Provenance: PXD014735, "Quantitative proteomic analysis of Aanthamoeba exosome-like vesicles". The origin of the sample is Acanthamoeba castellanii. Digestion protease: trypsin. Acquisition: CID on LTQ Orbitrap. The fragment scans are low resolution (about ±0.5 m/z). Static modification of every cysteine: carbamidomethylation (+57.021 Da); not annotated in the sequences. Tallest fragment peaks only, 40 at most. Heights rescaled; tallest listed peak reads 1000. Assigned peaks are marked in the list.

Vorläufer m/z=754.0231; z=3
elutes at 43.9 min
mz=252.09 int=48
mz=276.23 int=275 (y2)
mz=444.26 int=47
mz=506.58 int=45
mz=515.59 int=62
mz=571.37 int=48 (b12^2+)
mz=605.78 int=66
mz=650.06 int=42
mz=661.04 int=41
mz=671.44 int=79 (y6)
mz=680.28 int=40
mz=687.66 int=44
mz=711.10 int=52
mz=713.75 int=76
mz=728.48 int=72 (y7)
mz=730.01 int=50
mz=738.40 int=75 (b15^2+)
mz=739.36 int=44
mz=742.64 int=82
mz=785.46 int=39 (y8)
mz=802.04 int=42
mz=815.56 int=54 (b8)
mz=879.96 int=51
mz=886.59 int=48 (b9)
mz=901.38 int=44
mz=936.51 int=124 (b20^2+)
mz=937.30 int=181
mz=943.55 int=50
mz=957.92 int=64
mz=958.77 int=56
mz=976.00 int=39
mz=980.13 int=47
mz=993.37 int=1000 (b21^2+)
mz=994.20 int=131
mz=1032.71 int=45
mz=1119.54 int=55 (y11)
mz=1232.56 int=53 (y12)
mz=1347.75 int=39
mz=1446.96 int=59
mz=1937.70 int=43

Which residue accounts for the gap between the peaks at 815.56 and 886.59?
With a residue mass of 71.04, alanine (A) matches the gap of 71.03.

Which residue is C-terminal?
It is cysteine (C).

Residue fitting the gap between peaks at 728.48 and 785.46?
A gap of 56.98 fits glycine (G), residue mass 57.02.

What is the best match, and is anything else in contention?
KAECAVGVAAAISSCGGPANIPC
Probability correct: 0.99